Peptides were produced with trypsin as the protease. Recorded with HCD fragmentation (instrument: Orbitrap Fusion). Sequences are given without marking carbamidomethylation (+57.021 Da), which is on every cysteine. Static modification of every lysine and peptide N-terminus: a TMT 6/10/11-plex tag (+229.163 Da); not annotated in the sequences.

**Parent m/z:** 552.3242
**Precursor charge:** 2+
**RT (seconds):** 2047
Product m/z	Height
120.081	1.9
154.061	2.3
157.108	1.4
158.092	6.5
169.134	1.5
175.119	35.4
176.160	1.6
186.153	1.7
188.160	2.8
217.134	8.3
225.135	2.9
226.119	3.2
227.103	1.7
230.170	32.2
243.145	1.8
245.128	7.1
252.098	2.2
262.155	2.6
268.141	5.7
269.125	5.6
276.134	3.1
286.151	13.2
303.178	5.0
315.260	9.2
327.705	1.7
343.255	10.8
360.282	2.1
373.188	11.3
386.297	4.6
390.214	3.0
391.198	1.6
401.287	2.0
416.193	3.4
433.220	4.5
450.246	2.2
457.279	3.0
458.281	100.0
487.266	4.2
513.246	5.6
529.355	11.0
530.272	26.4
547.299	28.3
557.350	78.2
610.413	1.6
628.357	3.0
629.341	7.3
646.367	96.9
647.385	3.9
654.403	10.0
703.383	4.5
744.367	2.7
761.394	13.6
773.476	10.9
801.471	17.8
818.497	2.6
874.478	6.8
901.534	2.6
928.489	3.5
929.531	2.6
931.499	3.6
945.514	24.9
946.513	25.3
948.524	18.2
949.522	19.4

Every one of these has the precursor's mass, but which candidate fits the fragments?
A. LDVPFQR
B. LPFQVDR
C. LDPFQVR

A.

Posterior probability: 99%
Fragment ions: 458.281 [b2] | 646.367 [y5] | 557.350 [b3] | 175.119 [y1] | 230.170 [intact tag] | 547.299 [y4] | 530.272 [y4-NH3] | 801.471 [b5] | 761.394 [y6] | 286.151 [y2-NH3] | 373.188 [int PFQ] | 529.355 [a3] | 773.476 [a5] | 343.255 [b1] | 654.403 [b4] | 315.260 [a1] | 217.134 [int PF-CO] | 629.341 [y5-NH3] | 245.128 [int PF] | 158.092 [y1-NH3] | 303.178 [y2] | 433.220 [y3-NH3] | 276.134 [int FQ] | 744.367 [y6-NH3] | 901.534 [a6] | 929.531 [b6] | 450.246 [y3] | 120.081 [immonium F] | 157.108 [y1-H2O]